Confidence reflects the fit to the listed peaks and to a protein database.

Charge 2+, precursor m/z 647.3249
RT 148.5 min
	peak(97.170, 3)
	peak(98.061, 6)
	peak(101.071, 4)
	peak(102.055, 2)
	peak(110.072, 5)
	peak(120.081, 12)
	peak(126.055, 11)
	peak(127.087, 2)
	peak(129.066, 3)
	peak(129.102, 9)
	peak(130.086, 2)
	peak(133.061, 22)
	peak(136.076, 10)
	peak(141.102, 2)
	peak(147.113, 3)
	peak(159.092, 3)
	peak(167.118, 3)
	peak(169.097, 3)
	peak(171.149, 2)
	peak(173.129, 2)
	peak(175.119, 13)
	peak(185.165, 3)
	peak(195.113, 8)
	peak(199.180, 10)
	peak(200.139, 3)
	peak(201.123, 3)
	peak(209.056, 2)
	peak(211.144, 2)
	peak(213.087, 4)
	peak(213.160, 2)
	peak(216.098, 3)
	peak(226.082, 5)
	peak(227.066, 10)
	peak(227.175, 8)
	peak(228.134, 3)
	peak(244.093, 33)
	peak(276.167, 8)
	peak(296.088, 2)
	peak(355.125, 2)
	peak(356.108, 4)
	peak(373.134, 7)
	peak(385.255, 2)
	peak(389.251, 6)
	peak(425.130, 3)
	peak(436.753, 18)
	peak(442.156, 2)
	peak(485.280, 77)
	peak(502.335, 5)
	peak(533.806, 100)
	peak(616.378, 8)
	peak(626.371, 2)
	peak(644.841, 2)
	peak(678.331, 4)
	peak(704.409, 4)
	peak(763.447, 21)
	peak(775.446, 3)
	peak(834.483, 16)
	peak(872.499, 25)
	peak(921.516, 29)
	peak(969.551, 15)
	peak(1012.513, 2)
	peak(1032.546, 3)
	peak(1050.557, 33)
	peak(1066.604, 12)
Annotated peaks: {"175.119": "y1", "276.167": "y2", "389.251": "y3", "502.335": "y4", "616.378": "y5", "763.447": "y6", "834.483": "y7", "921.516": "y8", "1050.557": "y9", "244.093": "b2", "373.134": "b3", "1032.546": "y9-H2O", "226.082": "b2-H2O", "227.066": "b2-NH3", "355.125": "b3-H2O", "356.108": "b3-NH3", "442.156": "b4-H2O", "216.098": "a2", "101.071": "imm(Q)", "102.055": "imm(E)", "120.081": "imm(F)"}
Assignment: DQESAFNLLTR
Posterior probability: 99%
Modifications: none; Formula: C55H88N16O20; Precursor error: -0.6 ppm; Matched intensity: 35%; Protein match: Not1, isoform H (Not1, A0A0B4LEZ3); Residues: 1771-1781; Stretches of unproven order: D1-Q2
Probably mixed in: ILPPPAGYVPLR (2+, m/z 646.89): b2 227.175, y3 385.255, y6 704.409, y7 775.446, y8 872.499, y9 969.551, y10 1066.604

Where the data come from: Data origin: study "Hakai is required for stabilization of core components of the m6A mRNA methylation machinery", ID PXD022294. The material is from Drosophila melanogaster. The sample: strain: S2R+; material: cells; genotype: control knockdown (lacZ dsRNA). Proteins were subjected to digestion with trypsin. For these measurements the instrument was Q Exactive Plus and fragmentation was done by HCD.